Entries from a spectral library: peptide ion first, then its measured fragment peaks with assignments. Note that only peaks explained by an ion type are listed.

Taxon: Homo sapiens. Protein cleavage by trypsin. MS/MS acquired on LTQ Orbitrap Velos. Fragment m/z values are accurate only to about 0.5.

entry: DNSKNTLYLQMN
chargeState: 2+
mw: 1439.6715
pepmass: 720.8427
peak_list:
  1049.46: 100  # b9
  936.41: 95  # b8
  654.80: 93  # b11++
  773.34: 82  # b7
  668.27: 81  # y5
  711.79: 69  # precursor-H2O++
  505.17: 61  # y4
  1177.57: 50  # b10
  392.08: 35  # y3
  589.26: 23  # b10++
  374.13: 13  # y3-H2O
  263.95: 13  # y2
  645.79: 13  # b11-H2O++
  781.35: 9  # y6
  1050.33: 9  # b9 isotope
  660.38: 8  # b6
  606.25: 7  # y10++
  937.35: 7  # b8 isotope
  996.36: 6  # y8
  882.50: 6  # y7
  1031.57: 5  # b9-H2O
  755.28: 5  # b7-H2O
  663.37: 5  # y11++
  669.13: 4  # y5 isotope
  774.36: 4  # b7 isotope
Confidence in the match: 0.99